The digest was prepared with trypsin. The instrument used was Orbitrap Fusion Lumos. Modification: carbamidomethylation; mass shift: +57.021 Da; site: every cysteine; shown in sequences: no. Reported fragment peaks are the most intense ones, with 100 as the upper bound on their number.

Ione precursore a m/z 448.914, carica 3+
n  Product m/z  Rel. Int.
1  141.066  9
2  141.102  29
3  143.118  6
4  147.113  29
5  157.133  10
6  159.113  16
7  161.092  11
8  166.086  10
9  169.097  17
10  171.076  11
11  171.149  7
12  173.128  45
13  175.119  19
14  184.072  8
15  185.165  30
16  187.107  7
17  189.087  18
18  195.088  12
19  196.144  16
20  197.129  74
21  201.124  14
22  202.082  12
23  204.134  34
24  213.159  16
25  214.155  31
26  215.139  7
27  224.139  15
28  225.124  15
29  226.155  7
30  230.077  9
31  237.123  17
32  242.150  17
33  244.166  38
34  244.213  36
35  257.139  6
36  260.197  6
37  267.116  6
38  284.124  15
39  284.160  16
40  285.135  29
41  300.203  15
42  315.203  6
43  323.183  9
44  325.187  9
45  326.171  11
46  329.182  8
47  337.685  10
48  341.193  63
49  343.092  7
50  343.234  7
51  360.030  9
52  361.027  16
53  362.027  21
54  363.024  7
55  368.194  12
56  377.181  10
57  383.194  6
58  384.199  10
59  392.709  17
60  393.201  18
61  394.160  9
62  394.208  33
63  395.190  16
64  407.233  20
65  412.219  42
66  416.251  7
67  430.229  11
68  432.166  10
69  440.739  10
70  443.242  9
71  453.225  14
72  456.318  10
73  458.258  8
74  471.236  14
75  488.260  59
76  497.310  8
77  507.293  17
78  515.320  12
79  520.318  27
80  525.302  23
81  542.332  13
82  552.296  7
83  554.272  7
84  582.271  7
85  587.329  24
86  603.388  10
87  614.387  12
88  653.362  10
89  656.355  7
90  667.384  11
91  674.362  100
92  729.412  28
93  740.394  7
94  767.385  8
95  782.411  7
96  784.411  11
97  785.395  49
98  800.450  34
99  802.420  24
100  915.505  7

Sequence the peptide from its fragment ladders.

Precursor: m/z 448.914; charge: 3+; neutral mass: 1343.720 Da.

y series, C-terminal end first, starting from the mass of water plus a proton (19.018):
y1 147.113: +128.095 = K
y2 204.134: +57.021 = G
y3 341.193: +137.059 = H
y4 488.260: +147.067 = F
y5 587.329: +99.069 = V
y6 674.362: +87.033 = S
y7 802.420: +128.058 = Q
y8 915.505: +113.085 = L/I
Spacing between the final y ion and MH+: 429.22 = residues left unassigned

Start at 1.007 (a proton) and follow the b series from the N-terminus:
b2 242.150: +241.143 = tentatively L/I + Q, order unknown
b4 430.229: +188.079 = tentatively G + M, or S + T, order unknown

So far the sequence reads [241.143 Da][188.079 Da]LQSVFHGK, with masses in place of the unread parts. L = Leu or Ile.

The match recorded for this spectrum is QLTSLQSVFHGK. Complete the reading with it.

The gap of 241.143 is QL, calculated 241.143.
The gap of 188.079 is TS, calculated 188.080.
Whole peptide: calculated 1343.720 Da, measured 1343.720.

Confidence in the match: confident
Fragment ions:
| m/z | ion |
|---|---|
| 147.113 | y1 |
| 187.107 | y2-NH3 |
| 204.134 | y2 |
| 214.155 | a2 |
| 224.139 | b2-H2O |
| 225.124 | b2-NH3 |
| 242.150 | b2 |
| 315.203 | a3 |
| 323.183 | y3-H2O |
| 325.187 | b3-H2O |
| 326.171 | b3-NH3 |
| 329.182 | int. SLQ |
| 337.685 | y6++ |
| 341.193 | y3 |
| 392.709 | y7-H2O++ |
| 393.201 | y7-NH3++ |
| 412.219 | b4-H2O |
| 430.229 | b4 |
| 443.242 | precursor-NH3+++ |
| 458.258 | y8++ |
| 471.236 | y4-NH3 |
| 488.260 | y4 |
| 525.302 | b5-H2O |
| 552.296 | y10++ |
| 587.329 | y5 |
| 653.362 | b6-H2O |
| 656.355 | y6-H2O |
| 674.362 | y6 |
| 740.394 | b7-H2O |
| 784.411 | y7-H2O |
| 785.395 | y7-NH3 |
| 802.420 | y7 |
| 915.505 | y8 |
Likely co-fragmented peptide: NDFLM(ox)IK, 2+, precursor 448.73. Ions: b2 230.077, y2 260.197, y3 407.233, y4 520.318, y5 667.384, y6 782.411